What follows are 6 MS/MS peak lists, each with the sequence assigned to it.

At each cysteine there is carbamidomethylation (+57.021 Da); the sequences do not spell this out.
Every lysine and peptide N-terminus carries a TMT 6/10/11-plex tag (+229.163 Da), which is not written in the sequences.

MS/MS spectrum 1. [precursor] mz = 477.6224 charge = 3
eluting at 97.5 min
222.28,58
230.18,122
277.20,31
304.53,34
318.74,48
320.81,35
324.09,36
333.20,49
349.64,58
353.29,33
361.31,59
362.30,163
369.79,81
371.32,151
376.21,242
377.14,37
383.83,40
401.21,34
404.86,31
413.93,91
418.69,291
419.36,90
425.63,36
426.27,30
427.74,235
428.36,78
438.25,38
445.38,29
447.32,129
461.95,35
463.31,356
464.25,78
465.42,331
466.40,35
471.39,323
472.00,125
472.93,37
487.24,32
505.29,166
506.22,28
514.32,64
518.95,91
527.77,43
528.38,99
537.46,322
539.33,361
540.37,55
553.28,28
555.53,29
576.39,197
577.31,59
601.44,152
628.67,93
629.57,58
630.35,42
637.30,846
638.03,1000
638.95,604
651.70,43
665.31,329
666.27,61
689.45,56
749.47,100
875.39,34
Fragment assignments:
376.21	y(1)
505.29	y(2)
665.31	y(3)
875.39	y(5)
438.25	y(5)^2+
383.83	b(5)^2+
487.24	y(2)-H2O
426.27	b(2)-NH3
539.33	b(3)-NH3
528.38	b(7)^2+ or a(3)
472.00	precursor-H2O^3+
377.14	y(1) M+1
506.22	y(2) M+1
540.37	b(3)-NH3 M+1
666.27	y(3) M+1
Top candidate: GRLPICEK
Assignment confidence: 98%
Modifications: only the fixed ones | Formula: C57[13C]8H113N15[15N]2O16S | Share of listed intensity explained: 19% | Source protein: Cytochrome P450 2C13, male-specific (Cyp2c13, P20814) | Observed mass: 1429.845 Da

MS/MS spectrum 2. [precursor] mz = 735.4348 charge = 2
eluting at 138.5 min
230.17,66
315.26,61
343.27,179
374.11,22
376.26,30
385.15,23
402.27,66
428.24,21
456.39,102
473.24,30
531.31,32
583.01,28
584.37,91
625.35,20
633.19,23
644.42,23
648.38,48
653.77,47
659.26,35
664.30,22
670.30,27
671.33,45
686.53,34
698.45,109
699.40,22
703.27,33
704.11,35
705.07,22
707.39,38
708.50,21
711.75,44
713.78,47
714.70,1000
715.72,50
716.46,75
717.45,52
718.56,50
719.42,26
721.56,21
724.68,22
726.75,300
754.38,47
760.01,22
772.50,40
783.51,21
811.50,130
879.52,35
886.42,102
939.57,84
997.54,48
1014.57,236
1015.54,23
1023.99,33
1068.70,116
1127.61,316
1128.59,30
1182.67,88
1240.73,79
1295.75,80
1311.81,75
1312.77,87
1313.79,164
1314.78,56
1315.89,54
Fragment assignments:
402.27	y(3)
531.31	y(4)
659.26	y(5)
772.50	y(6)
886.42	y(7)
1014.57	y(8)
1127.61	y(9)
343.27	b(1)
456.39	b(2)
584.37	b(3)
698.45	b(4)
811.50	b(5)
939.57	b(6)
1068.70	b(7)
1182.67	b(8)
1295.75	b(9)
385.15	y(3)-NH3
754.38	y(6)-H2O
997.54	y(8)-NH3
315.26	a(1)
783.51	a(5)
726.75	precursor-H2O^2+
699.40	b(4) M+1
1015.54	y(8) M+1
1128.59	y(9) M+1
Top candidate: LIQNIQENIR
Assignment confidence: 99%
Modifications: only the fixed ones | Formula: C61[13C]4H113N18[15N]O19 | Share of listed intensity explained: 48% | Source protein: Immunity-related GTPase family M protein (Irgm, Q6AYC2) | Observed mass: 1468.855 Da

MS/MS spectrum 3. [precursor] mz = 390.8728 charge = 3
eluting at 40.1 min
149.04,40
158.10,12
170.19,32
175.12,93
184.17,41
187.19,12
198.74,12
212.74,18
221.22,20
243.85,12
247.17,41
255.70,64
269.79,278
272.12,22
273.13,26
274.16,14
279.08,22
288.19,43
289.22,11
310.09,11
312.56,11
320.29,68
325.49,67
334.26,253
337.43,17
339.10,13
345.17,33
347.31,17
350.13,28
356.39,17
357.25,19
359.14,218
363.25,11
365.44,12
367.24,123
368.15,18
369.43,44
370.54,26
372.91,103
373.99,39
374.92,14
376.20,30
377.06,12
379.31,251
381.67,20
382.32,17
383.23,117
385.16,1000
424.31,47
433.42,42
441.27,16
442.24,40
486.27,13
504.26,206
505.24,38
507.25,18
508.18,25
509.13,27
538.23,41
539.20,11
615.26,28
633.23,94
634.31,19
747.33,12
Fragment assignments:
175.12	y(1)
288.19	y(2)
504.26	y(4)
633.23	y(5)
367.24	b(1)
184.17	b(1)^2+
424.31	b(2)
538.23	b(3)
269.79	b(3)^2+
334.26	b(4)^2+
442.24	b(6)^2+
615.26	y(5)-H2O
385.16	precursor-H2O^3+
368.15	b(1) M+1
505.24	y(4) M+1
539.20	b(3) M+1
634.31	y(5) M+1
Top candidate: HGNEDTIR
Assignment confidence: 99%
Modifications: only the fixed ones | Formula: C45[13C]4H80N15[15N]O17 | Share of listed intensity explained: 58% | Source protein: Pre-mRNA-splicing factor SYF1 (Xab2, Q99PK0) | Observed mass: 1169.597 Da

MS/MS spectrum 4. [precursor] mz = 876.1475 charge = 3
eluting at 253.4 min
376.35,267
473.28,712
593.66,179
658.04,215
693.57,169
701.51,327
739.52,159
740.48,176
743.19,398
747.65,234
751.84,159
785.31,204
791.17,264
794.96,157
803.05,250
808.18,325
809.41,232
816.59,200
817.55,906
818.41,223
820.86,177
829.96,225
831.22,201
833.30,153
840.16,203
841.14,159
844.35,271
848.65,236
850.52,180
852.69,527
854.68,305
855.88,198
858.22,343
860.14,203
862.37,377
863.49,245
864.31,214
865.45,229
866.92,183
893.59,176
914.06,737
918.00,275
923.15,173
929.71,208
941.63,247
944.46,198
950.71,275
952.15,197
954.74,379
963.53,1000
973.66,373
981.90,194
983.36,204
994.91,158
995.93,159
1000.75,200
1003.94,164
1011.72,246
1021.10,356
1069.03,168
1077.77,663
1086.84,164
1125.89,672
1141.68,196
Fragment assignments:
376.35	y(1)
473.28	y(2)
701.51	y(4)
816.59	b(5)
914.06	b(13)^2+
1021.10	b(15)^2+
1077.77	b(16)^2+
954.74	b(14)-H2O^2+
963.53	y(6) or b(6)
1125.89	y(17)^2+ or b(17)^2+
Top candidate: FVVQLFAEEWGQYVDLPK
Assignment confidence: 90%
Modifications: only the fixed ones | Formula: C121[13C]8H190N24[15N]2O32 | Share of listed intensity explained: 29% | Observed mass: 2625.421 Da

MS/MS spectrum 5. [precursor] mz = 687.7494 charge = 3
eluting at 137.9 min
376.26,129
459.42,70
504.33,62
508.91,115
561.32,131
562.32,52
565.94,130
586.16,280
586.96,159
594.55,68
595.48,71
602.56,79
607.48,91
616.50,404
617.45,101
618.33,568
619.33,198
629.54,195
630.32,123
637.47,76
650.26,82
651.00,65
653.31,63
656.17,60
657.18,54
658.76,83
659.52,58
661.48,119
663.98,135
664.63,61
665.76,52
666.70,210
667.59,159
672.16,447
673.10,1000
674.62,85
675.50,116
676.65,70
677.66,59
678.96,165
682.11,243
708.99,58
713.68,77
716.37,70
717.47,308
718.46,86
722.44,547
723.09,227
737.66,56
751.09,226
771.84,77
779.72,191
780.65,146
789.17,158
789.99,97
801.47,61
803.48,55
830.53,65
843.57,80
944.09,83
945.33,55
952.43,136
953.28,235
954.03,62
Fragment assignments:
376.26	y(1)
504.33	y(2)
561.32	y(3)
618.33	y(4)
717.47	y(5)
830.53	y(6)
674.62	b(2)
508.91	b(5)^2+
565.94	b(6)^2+
616.50	b(7)^2+
673.10	b(8)^2+
722.44	b(9)^2+
751.09	b(10)^2+
779.72	b(11)^2+
843.57	b(12)^2+
607.48	b(7)-H2O^2+
663.98	b(8)-H2O^2+
682.11	precursor-H2O^3+
562.32	y(3) M+1
619.33	y(4) M+1
718.46	y(5) M+1
Top candidate: SKGWVNTLVGGQK
Assignment confidence: 99%
Modifications: only the fixed ones | Formula: C85[13C]12H160N21[15N]3O24 | Share of listed intensity explained: 50% | Source protein: Insulin-degrading enzyme (Ide, P35559) | Observed mass: 2060.226 Da

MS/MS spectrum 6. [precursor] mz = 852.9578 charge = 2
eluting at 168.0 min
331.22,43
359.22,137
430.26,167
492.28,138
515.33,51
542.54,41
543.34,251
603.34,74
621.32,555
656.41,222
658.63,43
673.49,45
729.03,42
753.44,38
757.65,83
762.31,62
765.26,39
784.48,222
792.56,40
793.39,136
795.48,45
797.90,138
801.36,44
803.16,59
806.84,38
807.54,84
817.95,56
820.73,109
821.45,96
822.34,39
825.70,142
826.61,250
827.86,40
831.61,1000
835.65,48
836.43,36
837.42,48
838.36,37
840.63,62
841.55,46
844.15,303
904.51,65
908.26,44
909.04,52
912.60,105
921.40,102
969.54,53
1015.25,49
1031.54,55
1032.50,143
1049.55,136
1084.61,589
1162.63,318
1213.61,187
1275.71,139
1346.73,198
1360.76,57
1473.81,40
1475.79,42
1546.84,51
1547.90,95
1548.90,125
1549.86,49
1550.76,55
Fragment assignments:
492.28	y(4)
621.32	y(5)
793.39	y(7)
921.40	y(8)
1049.55	y(9)
1162.63	y(10)
1275.71	y(11)
1346.73	y(12)
359.22	b(1)
430.26	b(2)
543.34	b(3)
656.41	b(4)
784.48	b(5)
912.60	b(6)
969.54	b(7)
1084.61	b(8)
1213.61	b(9)
1360.76	b(10)
1473.81	b(11)
603.34	y(5)-H2O
904.51	y(8)-NH3
1031.54	y(9)-H2O
1032.50	y(9)-NH3
331.22	a(1)
515.33	a(3)
844.15	precursor-H2O^2+
Top candidate: EALLQQGDEFLGR
Assignment confidence: 99%
Modifications: only the fixed ones | Formula: C72[13C]4H122N19[15N]O24 | Share of listed intensity explained: 57% | Observed mass: 1703.901 Da

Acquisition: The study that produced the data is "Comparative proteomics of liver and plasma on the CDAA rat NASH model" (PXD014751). The sample derives from Rattus norvegicus. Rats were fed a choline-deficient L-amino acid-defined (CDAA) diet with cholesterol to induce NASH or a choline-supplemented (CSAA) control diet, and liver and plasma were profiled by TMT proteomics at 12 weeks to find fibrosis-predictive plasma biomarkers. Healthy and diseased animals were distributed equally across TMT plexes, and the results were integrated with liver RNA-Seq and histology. Sample details: strain: Han Wistar (RjHan:WI); time: 12 weeks on diet; diet: CDAA and CSAA animals mixed in one TMT plex. Digestion: trypsin. The instrument in this experiment was Orbitrap Fusion Lumos; ions were fragmented by CID. The fragment scans are low resolution (about ±0.5 m/z).